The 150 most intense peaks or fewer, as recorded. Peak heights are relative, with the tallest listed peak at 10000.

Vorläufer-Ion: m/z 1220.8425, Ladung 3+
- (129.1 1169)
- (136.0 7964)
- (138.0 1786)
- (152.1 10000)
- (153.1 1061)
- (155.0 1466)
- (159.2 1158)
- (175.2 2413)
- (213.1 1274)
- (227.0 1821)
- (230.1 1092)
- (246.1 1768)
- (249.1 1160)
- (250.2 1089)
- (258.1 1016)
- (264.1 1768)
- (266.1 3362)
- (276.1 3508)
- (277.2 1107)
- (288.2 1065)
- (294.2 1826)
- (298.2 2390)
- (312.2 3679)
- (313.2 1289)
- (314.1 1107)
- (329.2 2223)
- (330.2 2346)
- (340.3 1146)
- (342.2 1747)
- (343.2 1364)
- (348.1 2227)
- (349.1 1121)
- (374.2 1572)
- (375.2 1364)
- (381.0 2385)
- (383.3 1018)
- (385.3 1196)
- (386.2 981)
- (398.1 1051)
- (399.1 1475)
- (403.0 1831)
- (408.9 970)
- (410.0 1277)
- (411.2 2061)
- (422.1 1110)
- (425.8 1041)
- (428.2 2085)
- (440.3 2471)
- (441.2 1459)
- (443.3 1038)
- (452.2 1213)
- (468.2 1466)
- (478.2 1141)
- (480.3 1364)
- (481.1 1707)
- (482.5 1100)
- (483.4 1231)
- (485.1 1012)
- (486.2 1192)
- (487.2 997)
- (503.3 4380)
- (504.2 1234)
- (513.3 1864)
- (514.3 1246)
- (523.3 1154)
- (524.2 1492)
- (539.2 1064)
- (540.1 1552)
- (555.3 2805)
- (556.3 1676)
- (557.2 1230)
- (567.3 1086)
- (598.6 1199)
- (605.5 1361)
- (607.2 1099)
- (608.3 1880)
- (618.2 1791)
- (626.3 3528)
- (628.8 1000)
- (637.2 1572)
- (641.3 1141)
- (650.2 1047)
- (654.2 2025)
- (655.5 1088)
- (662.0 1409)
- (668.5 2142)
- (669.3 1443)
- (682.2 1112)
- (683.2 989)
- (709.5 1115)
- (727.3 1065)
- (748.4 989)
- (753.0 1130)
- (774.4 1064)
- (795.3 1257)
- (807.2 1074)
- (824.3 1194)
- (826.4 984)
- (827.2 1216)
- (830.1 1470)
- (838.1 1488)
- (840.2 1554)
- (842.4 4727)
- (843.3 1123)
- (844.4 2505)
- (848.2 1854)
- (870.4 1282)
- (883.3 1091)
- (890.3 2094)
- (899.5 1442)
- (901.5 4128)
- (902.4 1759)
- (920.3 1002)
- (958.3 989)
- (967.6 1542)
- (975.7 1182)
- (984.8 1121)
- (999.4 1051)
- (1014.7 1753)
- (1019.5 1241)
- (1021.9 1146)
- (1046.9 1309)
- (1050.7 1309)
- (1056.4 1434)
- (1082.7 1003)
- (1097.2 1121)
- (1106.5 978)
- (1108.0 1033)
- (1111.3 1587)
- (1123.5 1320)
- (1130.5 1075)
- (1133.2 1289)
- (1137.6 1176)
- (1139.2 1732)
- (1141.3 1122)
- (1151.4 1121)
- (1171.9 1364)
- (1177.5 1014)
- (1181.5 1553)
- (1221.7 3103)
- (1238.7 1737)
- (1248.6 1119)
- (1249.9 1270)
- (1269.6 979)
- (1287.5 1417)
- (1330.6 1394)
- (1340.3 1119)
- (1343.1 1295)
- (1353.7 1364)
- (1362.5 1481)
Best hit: unknown
Precursor neutral mass: 3659.506 Da

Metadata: Sample from Mus musculus. Which instrument? Orbitrap Fusion Lumos. Fragments were measured at unit resolution, so match them within 0.5 m/z.